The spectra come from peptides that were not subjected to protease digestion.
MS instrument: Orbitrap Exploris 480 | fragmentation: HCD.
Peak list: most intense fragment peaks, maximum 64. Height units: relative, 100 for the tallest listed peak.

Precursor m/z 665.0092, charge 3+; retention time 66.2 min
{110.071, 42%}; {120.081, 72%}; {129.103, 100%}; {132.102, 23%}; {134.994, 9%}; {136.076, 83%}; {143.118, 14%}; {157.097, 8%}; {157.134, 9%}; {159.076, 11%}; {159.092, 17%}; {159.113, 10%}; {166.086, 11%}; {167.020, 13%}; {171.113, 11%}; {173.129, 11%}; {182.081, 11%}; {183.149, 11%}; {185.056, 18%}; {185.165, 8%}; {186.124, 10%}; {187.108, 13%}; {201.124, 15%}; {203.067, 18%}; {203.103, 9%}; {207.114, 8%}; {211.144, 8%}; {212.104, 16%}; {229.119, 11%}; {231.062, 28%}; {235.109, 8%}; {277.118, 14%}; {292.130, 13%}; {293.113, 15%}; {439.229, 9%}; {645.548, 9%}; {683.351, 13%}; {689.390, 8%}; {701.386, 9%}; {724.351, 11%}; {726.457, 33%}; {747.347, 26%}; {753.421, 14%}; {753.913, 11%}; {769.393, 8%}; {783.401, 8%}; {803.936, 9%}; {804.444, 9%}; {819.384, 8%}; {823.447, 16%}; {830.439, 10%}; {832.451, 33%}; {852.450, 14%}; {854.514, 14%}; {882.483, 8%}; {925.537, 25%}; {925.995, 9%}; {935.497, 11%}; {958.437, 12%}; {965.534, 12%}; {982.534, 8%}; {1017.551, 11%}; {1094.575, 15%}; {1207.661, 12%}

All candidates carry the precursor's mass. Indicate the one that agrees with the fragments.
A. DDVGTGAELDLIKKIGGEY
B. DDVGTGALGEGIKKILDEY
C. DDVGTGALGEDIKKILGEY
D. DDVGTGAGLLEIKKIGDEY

Option D.

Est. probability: 0.99
Peak identities:
ion	m/z
y1	182.08
y6	724.35
y7	852.45
y8	965.53
y9	1094.58
y10	1207.66
y12++	689.39
y14++	753.42
y15++	803.94
y16++	832.45
b2	231.06
y2-H2O	293.11
y16-H2O++	823.45
a2	203.07
immonium Y	136.08
y15++ M+1	804.44